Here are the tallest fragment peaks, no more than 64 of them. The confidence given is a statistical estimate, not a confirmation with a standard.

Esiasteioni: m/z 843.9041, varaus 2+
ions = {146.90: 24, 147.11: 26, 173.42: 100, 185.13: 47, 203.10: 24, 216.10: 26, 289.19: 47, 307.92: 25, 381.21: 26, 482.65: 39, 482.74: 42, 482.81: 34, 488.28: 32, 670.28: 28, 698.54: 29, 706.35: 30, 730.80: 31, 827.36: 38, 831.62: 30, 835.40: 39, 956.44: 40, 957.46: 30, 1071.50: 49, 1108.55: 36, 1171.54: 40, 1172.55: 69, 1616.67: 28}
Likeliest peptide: IATTETNSYM[Oxidation]AAQAAK
Estimated probability: 0.90
Chemical formula: C70H115N19O27S
Monoisotopic mass: 1685.7931 Da
Backbone bonds with an ion: 6 of 15
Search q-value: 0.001
Protein match: Beta-ketoacyl-[acyl-carrier-protein] synthase III (fabH, C0CVZ7)
Species: [Clostridium] asparagiforme
Explained peaks: 147.11 -> y1, 289.19 -> y3, 488.28 -> y5, 706.35 -> y7, 1171.54 -> y11, 185.13 -> b2

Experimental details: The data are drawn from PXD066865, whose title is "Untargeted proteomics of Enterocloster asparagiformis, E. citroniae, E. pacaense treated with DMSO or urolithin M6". Experimental condition: material: cell lysate; treatment: vehicle (DMSO); time: 4 h. Protease: trypsin. Instrument: Orbitrap Fusion.